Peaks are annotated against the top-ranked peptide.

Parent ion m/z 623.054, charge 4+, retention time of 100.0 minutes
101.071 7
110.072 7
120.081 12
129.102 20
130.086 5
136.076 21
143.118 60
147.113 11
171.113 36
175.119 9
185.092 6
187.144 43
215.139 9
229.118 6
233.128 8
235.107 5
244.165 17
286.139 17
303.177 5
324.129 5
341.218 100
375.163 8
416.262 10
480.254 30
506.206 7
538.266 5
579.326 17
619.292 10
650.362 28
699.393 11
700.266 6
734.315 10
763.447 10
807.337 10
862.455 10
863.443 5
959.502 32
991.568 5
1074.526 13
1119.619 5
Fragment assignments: imm. Q 101.07, imm. H 110.07, imm. Y 136.08, y1 175.12, a2 187.14, b2 215.14, y2 303.18, int. ADH 324.13, y3 416.26, b5 538.27, y4 579.33, y5 650.36, y6 763.45, b14 2+ 807.34, y8 991.57, y9 1119.62
Candidates:
1) TIADHC[+57.0215]PDSAC[+71.0371]KQDLLAYLQR 65%
2) none of these 35%
Precursor neutral mass: 2488.187 Da

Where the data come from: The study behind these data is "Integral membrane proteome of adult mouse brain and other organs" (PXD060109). Origin (species): Mus musculus. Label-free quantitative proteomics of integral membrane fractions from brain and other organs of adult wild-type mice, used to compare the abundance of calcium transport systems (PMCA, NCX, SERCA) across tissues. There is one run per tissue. Sample details: genotype: wild type; material: intestine; extract: integral membrane fraction (carbonate-extracted); time: adult. Digestion protease: trypsin.